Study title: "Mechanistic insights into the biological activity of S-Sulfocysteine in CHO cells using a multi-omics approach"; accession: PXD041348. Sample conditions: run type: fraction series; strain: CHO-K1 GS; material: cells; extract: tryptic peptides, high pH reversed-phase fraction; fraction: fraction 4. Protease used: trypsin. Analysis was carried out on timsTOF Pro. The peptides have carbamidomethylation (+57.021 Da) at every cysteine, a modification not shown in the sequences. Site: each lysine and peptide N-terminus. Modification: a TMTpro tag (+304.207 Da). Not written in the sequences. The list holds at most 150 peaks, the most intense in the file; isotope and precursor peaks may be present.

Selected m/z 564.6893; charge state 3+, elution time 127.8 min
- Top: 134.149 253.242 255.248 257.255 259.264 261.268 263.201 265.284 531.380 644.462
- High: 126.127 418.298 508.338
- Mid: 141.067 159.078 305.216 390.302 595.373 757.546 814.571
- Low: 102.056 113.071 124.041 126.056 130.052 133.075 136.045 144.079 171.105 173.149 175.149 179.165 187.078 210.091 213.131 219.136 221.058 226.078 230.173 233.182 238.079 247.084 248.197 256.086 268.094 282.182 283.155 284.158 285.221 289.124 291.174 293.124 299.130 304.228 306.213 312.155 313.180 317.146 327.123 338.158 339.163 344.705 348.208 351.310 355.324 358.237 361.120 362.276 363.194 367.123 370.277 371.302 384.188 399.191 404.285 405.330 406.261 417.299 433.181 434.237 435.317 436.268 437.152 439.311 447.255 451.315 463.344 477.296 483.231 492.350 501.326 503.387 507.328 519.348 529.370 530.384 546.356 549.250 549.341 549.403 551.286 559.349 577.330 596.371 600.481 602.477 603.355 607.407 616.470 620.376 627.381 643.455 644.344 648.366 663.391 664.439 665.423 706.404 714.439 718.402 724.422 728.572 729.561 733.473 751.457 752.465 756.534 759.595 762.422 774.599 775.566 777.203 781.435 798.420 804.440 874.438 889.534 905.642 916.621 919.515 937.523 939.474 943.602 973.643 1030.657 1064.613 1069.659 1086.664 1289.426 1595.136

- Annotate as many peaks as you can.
  - 531.380: b2+
- 644.462: b3+
- 134.149: reporter ion
- 126.127: reporter ion
- 418.298: b1+
- 508.338: y2+
- 814.571: b5+
- 595.373: y3+
- 390.302: a1+
- 757.546: b4+
- 503.387: a2+
- 451.315: y1+
- 616.470: a3+
- 102.056: imm(E)
- 781.435: y5+
- 706.404: y4-H2O+
- 596.371: y3+ isotope
- 724.422: y4+

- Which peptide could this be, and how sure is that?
  LLLLGPGESGK
Reliability: 99%

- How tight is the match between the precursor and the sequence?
  -1.1 ppm, based on a calculated m/z of 564.6899.

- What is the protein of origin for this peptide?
  Guanine nucleotide-binding protein subunit alpha (Gna15, G3HSI9), residues 45 to 55.